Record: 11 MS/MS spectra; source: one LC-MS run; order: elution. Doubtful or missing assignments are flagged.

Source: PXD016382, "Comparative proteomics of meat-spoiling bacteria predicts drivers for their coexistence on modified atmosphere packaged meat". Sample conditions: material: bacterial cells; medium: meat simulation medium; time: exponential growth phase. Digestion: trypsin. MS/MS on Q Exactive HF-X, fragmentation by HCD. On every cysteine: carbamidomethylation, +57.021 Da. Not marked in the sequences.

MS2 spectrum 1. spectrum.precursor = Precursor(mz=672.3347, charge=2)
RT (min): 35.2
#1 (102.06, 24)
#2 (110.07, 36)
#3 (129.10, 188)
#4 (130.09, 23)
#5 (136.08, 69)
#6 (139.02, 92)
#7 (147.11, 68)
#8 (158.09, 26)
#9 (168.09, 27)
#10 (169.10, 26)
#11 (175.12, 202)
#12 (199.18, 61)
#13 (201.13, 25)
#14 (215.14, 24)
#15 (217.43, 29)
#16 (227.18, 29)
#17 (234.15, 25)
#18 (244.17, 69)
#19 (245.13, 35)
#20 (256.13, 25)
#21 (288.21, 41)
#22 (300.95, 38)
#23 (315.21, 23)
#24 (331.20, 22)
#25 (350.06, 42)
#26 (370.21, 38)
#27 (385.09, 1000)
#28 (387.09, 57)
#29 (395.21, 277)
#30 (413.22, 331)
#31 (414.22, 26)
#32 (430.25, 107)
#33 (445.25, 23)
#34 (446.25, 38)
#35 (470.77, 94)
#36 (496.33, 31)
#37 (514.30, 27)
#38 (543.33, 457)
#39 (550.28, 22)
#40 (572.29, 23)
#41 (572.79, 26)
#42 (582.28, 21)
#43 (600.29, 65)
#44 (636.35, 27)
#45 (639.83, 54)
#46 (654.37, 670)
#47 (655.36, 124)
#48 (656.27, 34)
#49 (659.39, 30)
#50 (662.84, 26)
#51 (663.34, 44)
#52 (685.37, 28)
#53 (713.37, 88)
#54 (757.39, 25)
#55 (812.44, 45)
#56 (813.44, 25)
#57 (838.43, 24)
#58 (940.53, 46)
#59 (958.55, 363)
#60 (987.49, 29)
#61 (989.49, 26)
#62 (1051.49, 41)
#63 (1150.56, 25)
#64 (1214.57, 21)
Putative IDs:
  KYFM[Oxidation]ENPELR isolated at M+1 | 0.80
What each peak is: 102.06 (imm(E)); 136.08 (imm(Y)); 158.09 (y1-NH3); 175.12 (y1); 288.21 (y2); 514.30 (y4); 639.83 (precursor-CH4SO^2+); 662.84 (precursor-H2O^2+); 663.34 (precursor-H2O^2+ isotope); 757.39 (y6); 1051.49 (y8); 1150.56 (y9-CH4SO); 1214.57 (y9)

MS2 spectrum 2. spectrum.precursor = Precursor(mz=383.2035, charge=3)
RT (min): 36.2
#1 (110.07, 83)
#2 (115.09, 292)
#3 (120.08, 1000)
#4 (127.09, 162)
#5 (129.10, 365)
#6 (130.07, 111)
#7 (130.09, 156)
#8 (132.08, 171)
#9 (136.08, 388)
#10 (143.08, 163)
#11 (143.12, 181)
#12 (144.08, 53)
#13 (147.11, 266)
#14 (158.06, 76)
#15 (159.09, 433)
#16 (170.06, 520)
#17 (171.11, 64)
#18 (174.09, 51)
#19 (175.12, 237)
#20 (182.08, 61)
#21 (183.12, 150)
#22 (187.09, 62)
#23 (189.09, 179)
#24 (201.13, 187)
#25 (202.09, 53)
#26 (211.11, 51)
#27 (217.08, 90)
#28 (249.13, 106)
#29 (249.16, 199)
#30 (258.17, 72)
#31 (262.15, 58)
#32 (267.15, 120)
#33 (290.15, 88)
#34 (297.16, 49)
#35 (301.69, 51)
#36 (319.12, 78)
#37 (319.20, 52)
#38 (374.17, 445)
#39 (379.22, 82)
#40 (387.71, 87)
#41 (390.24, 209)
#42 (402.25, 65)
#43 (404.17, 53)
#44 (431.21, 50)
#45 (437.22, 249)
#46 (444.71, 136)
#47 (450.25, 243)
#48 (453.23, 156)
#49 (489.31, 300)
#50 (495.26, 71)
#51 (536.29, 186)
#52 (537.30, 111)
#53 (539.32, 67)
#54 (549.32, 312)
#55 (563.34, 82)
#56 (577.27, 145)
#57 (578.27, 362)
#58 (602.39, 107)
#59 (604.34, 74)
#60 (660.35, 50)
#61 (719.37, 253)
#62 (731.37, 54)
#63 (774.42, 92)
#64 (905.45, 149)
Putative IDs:
  AAVWDDVKDK isolated at M+1 | 0.99
Monoisotopic mass: 1145.5717 Da
What each peak is: 115.09 (a2); 129.10 (y1-H2O); 130.09 (y1-NH3); 143.08 (b2); 147.11 (y1); 159.09 (imm(W)); 262.15 (y2); 390.24 (y3); 444.71 (y7-NH3^2+); 453.23 (y7^2+); 489.31 (y4); 604.34 (y5); 719.37 (y6); 905.45 (y7)

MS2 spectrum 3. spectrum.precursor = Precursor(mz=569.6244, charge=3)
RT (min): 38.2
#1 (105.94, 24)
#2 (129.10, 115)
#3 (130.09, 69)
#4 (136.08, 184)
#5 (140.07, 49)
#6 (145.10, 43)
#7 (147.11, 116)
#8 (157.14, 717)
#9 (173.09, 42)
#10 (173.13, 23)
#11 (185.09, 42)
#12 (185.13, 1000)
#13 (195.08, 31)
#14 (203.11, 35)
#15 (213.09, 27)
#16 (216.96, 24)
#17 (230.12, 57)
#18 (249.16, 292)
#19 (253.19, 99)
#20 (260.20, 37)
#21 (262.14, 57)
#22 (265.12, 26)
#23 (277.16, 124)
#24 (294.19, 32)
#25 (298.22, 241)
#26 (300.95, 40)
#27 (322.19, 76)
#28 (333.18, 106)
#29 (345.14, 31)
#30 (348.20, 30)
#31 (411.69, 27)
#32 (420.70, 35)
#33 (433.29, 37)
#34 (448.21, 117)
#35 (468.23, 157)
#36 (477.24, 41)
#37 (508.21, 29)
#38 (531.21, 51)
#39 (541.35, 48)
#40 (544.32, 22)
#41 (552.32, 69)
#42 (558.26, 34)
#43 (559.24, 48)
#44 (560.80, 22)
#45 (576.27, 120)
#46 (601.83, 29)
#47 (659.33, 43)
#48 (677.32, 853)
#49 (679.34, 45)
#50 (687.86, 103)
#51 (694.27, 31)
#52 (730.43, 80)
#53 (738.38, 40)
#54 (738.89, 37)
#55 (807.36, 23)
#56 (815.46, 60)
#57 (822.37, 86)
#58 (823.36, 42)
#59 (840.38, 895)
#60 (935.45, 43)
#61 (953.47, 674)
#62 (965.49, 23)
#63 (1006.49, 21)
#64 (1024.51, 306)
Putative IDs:
  ETTGDDTQKPELMIK isolated at M+1 | 0.90
Monoisotopic mass: 1704.8240 Da
What each peak is: 129.10 (y1-H2O); 130.09 (y1-NH3); 147.11 (y1); 203.11 (a2); 213.09 (b2-H2O); 260.20 (y2); 544.32 (y9^2+); 601.83 (y10^2+); 679.34 (y12-NH3^2+); 687.86 (y12^2+); 730.43 (y6); 738.38 (y13^2+)

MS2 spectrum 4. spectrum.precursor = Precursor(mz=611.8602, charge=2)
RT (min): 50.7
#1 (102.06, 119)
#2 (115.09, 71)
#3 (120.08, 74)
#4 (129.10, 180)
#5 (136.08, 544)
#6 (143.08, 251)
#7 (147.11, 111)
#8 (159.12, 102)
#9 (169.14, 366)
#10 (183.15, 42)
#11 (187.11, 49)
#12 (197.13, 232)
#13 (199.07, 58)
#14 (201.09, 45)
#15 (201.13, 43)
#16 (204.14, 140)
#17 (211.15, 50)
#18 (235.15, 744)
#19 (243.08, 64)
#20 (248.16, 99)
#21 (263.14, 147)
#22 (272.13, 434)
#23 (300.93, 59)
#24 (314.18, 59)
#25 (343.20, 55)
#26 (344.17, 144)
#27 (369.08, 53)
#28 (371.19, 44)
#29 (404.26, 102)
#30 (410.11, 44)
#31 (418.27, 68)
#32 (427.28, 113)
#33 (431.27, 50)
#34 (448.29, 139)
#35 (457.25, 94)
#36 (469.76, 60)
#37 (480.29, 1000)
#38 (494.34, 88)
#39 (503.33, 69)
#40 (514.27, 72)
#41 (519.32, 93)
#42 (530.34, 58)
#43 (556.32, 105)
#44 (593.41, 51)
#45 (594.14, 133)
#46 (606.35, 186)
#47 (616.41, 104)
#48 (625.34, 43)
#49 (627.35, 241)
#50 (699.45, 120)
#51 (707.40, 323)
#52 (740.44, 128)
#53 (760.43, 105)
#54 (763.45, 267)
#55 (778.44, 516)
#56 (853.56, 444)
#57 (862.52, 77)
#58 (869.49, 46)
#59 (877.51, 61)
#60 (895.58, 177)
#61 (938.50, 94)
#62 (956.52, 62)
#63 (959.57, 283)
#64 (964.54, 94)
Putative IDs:
  YVPVM[Oxidation]IVSIGK isolated at M+1 | 0.99
Monoisotopic mass: 1220.6839 Da
What each peak is: 129.10 (y1-H2O); 136.08 (imm(Y)); 147.11 (y1); 187.11 (y2-NH3); 204.14 (y2); 235.15 (a2); 263.14 (b2); 344.17 (internal PVM[Oxidation]); 404.26 (y4); 448.29 (y9-CH4SO^2+); 457.25 (internal PVM[Oxidation]I); 480.29 (y9^2+); 503.33 (y5); 556.32 (internal PVM[Oxidation]IV); 616.41 (y6); 699.45 (y7-CH4SO); 763.45 (y7); 862.52 (y8); 895.58 (y9-CH4SO); 959.57 (y9)

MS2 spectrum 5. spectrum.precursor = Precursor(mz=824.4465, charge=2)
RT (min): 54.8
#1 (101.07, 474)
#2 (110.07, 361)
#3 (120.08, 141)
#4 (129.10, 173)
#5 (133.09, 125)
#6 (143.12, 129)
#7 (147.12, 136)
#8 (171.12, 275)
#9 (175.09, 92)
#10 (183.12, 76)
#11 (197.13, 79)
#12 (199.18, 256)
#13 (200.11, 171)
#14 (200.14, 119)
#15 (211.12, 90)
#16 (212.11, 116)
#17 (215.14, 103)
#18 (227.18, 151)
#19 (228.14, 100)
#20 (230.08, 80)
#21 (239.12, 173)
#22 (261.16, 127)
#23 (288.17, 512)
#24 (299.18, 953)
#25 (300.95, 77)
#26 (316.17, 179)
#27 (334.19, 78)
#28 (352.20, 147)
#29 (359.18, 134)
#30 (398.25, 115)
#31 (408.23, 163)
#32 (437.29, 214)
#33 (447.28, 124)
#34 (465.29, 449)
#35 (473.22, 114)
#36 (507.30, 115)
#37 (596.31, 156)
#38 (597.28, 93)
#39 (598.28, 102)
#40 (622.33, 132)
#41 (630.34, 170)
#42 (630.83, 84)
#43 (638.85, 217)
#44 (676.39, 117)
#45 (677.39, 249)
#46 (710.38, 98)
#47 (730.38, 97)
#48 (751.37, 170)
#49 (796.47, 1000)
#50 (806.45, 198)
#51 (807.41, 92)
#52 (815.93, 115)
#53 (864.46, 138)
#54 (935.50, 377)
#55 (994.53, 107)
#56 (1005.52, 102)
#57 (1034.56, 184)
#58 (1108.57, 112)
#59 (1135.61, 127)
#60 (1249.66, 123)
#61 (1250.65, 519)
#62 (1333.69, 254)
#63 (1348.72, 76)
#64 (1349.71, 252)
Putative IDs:
  VAQVN[Deamidated]TVAIEDVFNK | 0.98
Monoisotopic mass: 1646.8516 Da | Precursor mass error: +16.3 ppm
What each peak is: 101.07 (imm(Q)); 120.08 (imm(F)); 129.10 (y1-H2O); 143.12 (a2); 147.12 (y1); 171.12 (b2); 261.16 (y2); 299.18 (b3); 398.25 (b4); 408.23 (y3); 507.30 (y4); 596.31 (b6-H2O); 622.33 (y5); 730.38 (y13-H2O^2+); 751.37 (y6); 815.93 (precursor-NH3^2+); 864.46 (y7); 935.50 (y8); 1034.56 (y9); 1135.61 (y10); 1250.65 (y11); 1349.71 (y12)

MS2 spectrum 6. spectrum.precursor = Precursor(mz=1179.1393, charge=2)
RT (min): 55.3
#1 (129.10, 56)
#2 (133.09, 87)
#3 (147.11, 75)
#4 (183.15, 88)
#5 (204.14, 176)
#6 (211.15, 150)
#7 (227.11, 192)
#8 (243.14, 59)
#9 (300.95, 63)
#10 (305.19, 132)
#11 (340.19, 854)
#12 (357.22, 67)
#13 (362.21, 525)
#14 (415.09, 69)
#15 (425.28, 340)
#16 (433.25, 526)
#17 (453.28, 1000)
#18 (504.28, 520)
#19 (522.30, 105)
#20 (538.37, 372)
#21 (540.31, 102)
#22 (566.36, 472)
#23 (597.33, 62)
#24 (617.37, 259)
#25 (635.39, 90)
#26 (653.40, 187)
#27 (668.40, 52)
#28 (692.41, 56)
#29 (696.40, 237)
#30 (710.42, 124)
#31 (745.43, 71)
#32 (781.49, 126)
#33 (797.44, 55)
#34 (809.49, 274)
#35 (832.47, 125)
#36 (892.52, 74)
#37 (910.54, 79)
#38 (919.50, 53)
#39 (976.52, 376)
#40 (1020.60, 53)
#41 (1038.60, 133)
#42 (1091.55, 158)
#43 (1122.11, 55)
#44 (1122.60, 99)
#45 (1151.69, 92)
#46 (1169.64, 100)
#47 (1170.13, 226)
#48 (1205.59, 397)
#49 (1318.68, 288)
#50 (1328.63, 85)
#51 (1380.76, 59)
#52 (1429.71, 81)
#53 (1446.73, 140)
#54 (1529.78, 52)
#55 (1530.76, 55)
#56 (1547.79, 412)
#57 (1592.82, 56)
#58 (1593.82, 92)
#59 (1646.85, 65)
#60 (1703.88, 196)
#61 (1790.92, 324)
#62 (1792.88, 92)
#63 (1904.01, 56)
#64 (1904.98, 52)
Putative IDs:
  LPELISGVTQLNDGSSQLAAGTGK isolated at M+1 | 0.99
Monoisotopic mass: 2355.2282 Da
What each peak is: 129.10 (y1-H2O); 147.11 (y1); 183.15 (a2); 204.14 (y2); 211.15 (b2); 227.11 (internal PE); 243.14 (internal EL); 305.19 (y3); 340.19 (b3); 357.22 (internal ISGV); 362.21 (y4); 425.28 (a4); 433.25 (y5); 453.28 (b4); 504.28 (y6); 538.37 (a5); 540.31 (internal PELIS); 566.36 (b5); 597.33 (internal PELISG); 617.37 (y7); 635.39 (b6-H2O); 653.40 (b6); 692.41 (b7-H2O); 710.42 (b7); 745.43 (y8); 781.49 (a8); 809.49 (b8); 832.47 (y9); 892.52 (b9-H2O); 910.54 (b9); 919.50 (y10); 976.52 (y11); 1020.60 (b10-H2O); 1038.60 (b10); 1091.55 (y12); 1151.69 (b11); 1169.64 (precursor-H2O^2+); 1170.13 (precursor-NH3^2+); 1205.59 (y13); 1318.68 (y14); 1380.76 (b13); 1429.71 (y15-NH3); 1446.73 (y15); 1529.78 (y16-H2O); 1530.76 (y16-NH3); 1547.79 (y16); 1646.85 (y17); 1703.88 (y18); 1790.92 (y19); 1904.01 (y20)

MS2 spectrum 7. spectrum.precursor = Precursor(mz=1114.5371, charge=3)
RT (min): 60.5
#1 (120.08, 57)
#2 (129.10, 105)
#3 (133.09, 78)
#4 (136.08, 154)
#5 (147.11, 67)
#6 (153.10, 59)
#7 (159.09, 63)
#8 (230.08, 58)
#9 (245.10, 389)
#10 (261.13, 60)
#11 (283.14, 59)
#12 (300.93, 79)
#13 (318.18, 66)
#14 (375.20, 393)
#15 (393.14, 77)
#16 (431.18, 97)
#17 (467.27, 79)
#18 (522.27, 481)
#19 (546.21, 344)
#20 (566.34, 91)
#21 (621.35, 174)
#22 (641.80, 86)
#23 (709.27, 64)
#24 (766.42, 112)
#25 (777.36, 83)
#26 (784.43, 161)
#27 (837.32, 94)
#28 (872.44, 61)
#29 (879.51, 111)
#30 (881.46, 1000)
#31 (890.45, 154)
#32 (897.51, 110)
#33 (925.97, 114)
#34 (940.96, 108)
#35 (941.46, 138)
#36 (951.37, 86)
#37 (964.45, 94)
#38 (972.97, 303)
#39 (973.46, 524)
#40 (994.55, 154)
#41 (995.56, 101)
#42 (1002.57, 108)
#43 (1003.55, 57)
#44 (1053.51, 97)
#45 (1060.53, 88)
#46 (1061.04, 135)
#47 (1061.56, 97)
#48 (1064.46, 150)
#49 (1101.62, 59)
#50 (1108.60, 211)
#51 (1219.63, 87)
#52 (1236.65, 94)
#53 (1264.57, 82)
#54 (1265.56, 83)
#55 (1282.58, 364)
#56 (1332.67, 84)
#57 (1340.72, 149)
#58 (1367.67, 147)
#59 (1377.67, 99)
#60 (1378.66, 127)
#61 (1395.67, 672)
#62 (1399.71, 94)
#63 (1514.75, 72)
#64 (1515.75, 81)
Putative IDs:
  EIHGPNELYNDIPM[Oxidation]WDYQNLPYVFGGNK isolated at M+2 | 0.70
  EIHGPNELYNDIPMW[Oxidation]DYQNLPYVFGGNK isolated at M+2 | 0.25
Positional isomers that this scan does not fully resolve.
What each peak is (first sequence): 120.08 (imm(F)); 129.10 (y1-H2O); 136.08 (imm(Y)); 147.11 (y1); 159.09 (imm(W)); 230.08 (internal ND); 245.10 (internal PM[Oxidation]); 261.13 (internal PY); 318.18 (y3); 375.20 (y4); 393.14 (internal YND); 431.18 (internal PM[Oxidation]W); 522.27 (y5); 546.21 (internal PM[Oxidation]WD); 621.35 (y6); 641.80 (b11^2+); 709.27 (internal PM[Oxidation]WDY); 777.36 (b7); 872.44 (b8-H2O); 881.46 (y8); 890.45 (b8); 940.96 (y16-CH4SO^2+); 941.46 (y16-CH4SO^2+ isotope); 964.45 (y16-NH3^2+); 972.97 (y16^2+); 973.46 (y16^2+ isotope); 994.55 (y9); 1053.51 (b9); 1108.60 (y10); 1219.63 (y11-NH3); 1236.65 (y11); 1264.57 (b11-H2O); 1265.56 (b11-NH3); 1282.58 (b11); 1367.67 (a12); 1377.67 (b12-H2O); 1378.66 (b12-NH3); 1395.67 (b12); 1399.71 (y12); 1514.75 (y13); 1515.75 (y13 isotope)

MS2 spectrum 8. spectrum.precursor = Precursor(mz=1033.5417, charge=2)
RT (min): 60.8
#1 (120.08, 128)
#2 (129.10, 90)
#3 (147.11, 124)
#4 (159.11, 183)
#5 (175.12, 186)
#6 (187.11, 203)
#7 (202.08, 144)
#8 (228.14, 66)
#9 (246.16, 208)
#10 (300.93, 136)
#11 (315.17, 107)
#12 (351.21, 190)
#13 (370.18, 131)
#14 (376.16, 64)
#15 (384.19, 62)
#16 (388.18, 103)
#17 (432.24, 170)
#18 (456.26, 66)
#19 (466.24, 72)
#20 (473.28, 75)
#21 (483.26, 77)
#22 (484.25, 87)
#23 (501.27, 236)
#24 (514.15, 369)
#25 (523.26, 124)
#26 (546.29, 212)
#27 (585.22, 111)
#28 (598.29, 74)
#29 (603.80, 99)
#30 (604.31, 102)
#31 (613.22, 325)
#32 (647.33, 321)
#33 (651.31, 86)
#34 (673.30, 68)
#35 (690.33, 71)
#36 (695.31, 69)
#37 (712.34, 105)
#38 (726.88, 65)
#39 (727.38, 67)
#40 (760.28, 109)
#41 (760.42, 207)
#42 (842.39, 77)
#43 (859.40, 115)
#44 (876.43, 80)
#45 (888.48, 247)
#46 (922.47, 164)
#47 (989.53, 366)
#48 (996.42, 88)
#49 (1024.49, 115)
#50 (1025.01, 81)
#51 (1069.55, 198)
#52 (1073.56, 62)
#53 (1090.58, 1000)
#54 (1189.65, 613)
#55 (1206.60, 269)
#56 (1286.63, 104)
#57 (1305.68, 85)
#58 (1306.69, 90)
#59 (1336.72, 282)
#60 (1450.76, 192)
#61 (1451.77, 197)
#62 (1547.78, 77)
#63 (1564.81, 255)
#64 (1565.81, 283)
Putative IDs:
  SVSNLNNFVTTQLTNWAR isolated at M+1 | 0.99
Monoisotopic mass: 2064.0389 Da
What each peak is: 120.08 (imm(F)); 159.11 (a2); 175.12 (y1); 187.11 (b2); 202.08 (internal SN); 228.14 (internal NL); 246.16 (y2); 315.17 (internal SNL); 370.18 (b4-H2O); 376.16 (internal NNF); 388.18 (b4); 432.24 (y3); 473.28 (a5); 483.26 (b5-H2O); 484.25 (b5-NH3); 501.27 (b5); 546.29 (y4); 598.29 (b6-NH3); 647.33 (y5); 712.34 (b7-NH3); 760.42 (y6); 859.40 (b8-NH3); 876.43 (b8); 888.48 (y7); 989.53 (y8); 1073.56 (y9-NH3); 1090.58 (y9); 1189.65 (y10); 1336.72 (y11); 1450.76 (y12); 1451.77 (y12 isotope); 1547.78 (y13-NH3); 1564.81 (y13); 1565.81 (y13 isotope)

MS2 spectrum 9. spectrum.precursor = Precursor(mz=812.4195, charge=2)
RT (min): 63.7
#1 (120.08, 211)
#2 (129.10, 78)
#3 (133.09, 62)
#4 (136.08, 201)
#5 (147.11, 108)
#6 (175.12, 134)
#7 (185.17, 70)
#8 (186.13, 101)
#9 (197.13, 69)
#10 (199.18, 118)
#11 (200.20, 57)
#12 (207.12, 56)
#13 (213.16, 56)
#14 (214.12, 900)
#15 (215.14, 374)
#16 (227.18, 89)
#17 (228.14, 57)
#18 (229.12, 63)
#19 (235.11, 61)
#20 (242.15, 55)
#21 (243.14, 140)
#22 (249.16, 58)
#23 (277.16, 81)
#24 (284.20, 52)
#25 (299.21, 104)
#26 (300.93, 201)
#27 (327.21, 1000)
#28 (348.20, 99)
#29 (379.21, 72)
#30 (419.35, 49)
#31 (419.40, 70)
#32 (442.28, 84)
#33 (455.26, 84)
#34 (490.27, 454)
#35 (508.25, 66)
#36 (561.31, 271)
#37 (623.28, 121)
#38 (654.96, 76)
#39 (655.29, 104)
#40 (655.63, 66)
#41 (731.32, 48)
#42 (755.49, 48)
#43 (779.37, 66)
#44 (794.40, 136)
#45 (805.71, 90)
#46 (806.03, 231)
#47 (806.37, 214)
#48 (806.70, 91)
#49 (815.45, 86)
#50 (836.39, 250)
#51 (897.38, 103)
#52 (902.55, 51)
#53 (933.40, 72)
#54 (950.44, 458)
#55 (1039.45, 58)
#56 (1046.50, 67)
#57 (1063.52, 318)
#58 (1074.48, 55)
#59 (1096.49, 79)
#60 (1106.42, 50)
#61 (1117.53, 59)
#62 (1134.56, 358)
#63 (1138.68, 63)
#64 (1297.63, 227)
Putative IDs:
  [Carbamyl]-AVLYAINGGVDEMTK | 0.90
Monoisotopic mass: 1622.7974 Da | Precursor mass error: +16.6 ppm
What each peak is: 129.10 (y1-H2O); 136.08 (imm(Y)); 147.11 (y1); 185.17 (internal VL-CO); 186.13 (a2); 207.12 (internal YA-CO); 213.16 (internal VL); 214.12 (b2); 228.14 (internal IN); 235.11 (internal YA); 249.16 (internal LY-CO); 277.16 (internal LY); 299.21 (a3); 327.21 (b3); 348.20 (internal LYA); 379.21 (y3); 490.27 (b4); 508.25 (y4); 561.31 (b5); 623.28 (y5); 779.37 (y7); 836.39 (y8); 933.40 (y9-NH3); 950.44 (y9); 1046.50 (y10-NH3); 1063.52 (y10); 1117.53 (y11-NH3); 1134.56 (y11); 1297.63 (y12)

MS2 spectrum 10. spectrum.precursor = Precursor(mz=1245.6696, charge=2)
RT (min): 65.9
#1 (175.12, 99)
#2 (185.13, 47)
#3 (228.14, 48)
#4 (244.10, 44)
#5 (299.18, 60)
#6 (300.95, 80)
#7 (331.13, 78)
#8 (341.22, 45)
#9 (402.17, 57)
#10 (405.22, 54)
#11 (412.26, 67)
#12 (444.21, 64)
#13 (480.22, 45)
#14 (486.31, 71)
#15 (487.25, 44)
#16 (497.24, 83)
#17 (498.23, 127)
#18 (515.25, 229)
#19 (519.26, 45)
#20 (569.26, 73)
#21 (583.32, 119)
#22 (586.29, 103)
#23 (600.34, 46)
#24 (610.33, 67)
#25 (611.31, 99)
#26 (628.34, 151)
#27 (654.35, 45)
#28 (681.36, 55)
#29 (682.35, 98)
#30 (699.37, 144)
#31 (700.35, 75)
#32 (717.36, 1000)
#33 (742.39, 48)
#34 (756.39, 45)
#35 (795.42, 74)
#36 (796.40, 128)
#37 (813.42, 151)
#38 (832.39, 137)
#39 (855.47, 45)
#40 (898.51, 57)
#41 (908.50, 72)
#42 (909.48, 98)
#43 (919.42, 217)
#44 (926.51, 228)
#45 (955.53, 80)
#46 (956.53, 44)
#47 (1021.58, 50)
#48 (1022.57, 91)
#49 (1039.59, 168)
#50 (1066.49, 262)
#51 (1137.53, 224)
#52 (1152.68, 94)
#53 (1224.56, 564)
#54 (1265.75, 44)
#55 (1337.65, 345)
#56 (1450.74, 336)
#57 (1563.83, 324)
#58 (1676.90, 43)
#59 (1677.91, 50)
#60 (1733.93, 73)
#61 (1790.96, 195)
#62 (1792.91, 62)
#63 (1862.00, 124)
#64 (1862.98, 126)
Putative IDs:
  IASENLAGGIILLSAFSDPTNTER isolated at M+1 | 0.99
Monoisotopic mass: 2488.2809 Da
What each peak is: 175.12 (y1); 185.13 (b2); 228.14 (internal NL); 244.10 (internal EN); 299.18 (internal NLA); 331.13 (internal SEN); 341.22 (internal GGII); 402.17 (internal ASEN); 405.22 (y3); 444.21 (internal SENL); 497.24 (b5-H2O); 498.23 (b5-NH3); 515.25 (b5); 519.26 (y4); 610.33 (b6-H2O); 611.31 (b6-NH3); 628.34 (b6); 681.36 (b7-H2O); 682.35 (b7-NH3); 699.37 (b7); 717.36 (y6); 756.39 (b8); 795.42 (b9-H2O); 796.40 (b9-NH3); 813.42 (b9); 832.39 (y7); 898.51 (a10); 908.50 (b10-H2O); 909.48 (b10-NH3); 919.42 (y8); 926.51 (b10); 1021.58 (b11-H2O); 1022.57 (b11-NH3); 1039.59 (b11); 1066.49 (y9); 1137.53 (y10); 1152.68 (b12); 1224.56 (y11); 1265.75 (b13); 1337.65 (y12); 1450.74 (y13); 1563.83 (y14); 1676.90 (y15); 1677.91 (y15 isotope); 1733.93 (y16); 1790.96 (y17); 1862.00 (y18)

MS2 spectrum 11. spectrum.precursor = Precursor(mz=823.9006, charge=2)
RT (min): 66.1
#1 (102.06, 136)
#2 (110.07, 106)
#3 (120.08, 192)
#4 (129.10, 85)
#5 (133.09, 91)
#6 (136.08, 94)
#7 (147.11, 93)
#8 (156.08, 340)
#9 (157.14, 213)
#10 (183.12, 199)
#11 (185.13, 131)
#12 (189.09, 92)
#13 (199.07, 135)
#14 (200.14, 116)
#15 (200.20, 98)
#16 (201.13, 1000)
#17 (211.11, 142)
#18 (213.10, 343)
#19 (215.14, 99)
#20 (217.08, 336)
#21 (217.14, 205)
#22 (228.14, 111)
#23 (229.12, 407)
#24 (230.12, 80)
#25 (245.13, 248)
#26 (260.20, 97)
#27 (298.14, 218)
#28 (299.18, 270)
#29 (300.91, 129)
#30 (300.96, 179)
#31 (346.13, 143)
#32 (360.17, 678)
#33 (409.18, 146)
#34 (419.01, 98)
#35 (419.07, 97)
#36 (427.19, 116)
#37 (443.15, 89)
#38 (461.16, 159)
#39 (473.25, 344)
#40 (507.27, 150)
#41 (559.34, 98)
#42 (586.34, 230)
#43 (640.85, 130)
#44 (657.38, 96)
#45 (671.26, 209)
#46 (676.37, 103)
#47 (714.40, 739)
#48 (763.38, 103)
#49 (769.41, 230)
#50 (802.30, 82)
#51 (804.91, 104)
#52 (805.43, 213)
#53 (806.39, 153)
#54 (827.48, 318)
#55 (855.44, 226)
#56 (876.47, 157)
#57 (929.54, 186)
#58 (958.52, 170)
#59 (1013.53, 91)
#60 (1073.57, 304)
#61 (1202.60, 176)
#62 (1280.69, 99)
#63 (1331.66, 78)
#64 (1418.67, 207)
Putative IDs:
  EVSEEDMLGALLFGH | 0.50
  EVSEEDMLGALIFGH | 0.50
The sequence fits with Ile and with Leu.
What each peak is (first sequence): 102.06 (a1); 110.07 (imm(H)); 120.08 (imm(F)); 156.08 (y1); 157.14 (internal AL-CO); 185.13 (internal AL); 189.09 (internal SE-CO); 199.07 (internal SE-H2O); 201.13 (a2); 211.11 (b2-H2O); 213.10 (y2); 217.08 (internal SE); 229.12 (b2); 298.14 (b3-H2O); 346.13 (internal SEE); 360.17 (y3); 427.19 (b4-H2O); 461.16 (internal SEED); 473.25 (y4); 586.34 (y5); 657.38 (y6); 671.26 (b6-H2O); 714.40 (y7); 802.30 (b7-H2O); 827.48 (y8); 958.52 (y9); 1073.57 (y10); 1202.60 (y11); 1331.66 (y12); 1418.67 (y13)